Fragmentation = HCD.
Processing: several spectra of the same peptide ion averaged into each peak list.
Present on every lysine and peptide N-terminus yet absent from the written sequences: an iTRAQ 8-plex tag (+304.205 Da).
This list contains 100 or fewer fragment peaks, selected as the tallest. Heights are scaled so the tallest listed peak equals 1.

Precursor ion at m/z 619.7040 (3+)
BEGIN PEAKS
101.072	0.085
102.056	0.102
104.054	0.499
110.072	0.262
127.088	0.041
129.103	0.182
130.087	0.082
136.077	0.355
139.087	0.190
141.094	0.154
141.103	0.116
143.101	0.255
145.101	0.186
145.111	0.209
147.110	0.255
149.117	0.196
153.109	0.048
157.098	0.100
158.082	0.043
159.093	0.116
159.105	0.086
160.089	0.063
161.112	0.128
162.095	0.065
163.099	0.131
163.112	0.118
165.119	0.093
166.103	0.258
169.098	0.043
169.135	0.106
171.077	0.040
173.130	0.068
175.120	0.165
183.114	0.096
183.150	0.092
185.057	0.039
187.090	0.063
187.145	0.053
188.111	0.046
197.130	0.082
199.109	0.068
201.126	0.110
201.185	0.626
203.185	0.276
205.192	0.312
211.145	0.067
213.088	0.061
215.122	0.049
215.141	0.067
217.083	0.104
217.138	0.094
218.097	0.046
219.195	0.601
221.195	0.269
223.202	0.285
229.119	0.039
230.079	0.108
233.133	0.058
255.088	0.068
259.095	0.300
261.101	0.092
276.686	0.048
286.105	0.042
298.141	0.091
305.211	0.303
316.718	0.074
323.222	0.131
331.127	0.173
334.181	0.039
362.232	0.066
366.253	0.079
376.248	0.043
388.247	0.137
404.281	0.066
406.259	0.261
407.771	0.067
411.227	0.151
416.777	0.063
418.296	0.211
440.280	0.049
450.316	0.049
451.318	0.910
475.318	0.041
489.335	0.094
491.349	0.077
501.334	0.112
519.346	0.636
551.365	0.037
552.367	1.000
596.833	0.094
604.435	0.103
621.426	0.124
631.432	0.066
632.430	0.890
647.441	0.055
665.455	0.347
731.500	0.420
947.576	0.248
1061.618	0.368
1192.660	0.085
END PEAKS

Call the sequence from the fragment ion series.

The 3+ precursor ion, m/z 619.7040, has neutral mass 1856.090 Da.

y ions read from the C-terminal end; the starting point is water plus a proton (19.018):
y1 451.318: +432.300 = K(+304.21)
y2 552.367: +101.049 = T
y3 665.455: +113.088 = L/I
Subtracting the last y ion from MH+: 1191.64 = a gap, left open

We read the b series from the N-terminus, starting from a proton (1.007):
b1 406.259: +405.252 = T with the terminal +304.21
b2 519.346: +113.087 = L/I
b3 632.430: +113.084 = L/I
b4 731.500: +99.070 = V
b6 947.576: +216.076 = maybe C + L/I, or D + T, or E + S; order not shown
b7 1061.618: +114.042 = N
b8 1192.660: +131.042 = M
Difference between MH+ less water and the last b ion: 646.43 = a gap, left open

That gives TLLV[216.076]NMLTK; these steps do not settle the rest. L stands for leucine or isoleucine, which have the same mass.

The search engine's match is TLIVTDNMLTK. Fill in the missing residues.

Gap 216.076 -> TD (216.075)
Total: 1856.090 Da calculated, 1856.090 Da from the precursor.

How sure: 99%
Fragment matches: y(1) 451.318, y(2) 552.367, y(2)++ 276.686, y(3) 665.455, b(1) 406.259, b(2) 519.346, b(3) 632.430, b(4) 731.500, b(6) 947.576, b(7) 1061.618, b(8) 1192.660, y(3)-H2O 647.441, b(2)-H2O 501.334, a(2) 491.349, a(3) 604.435, internal-TDN 331.127, imm M 104.054, tag ion 305.211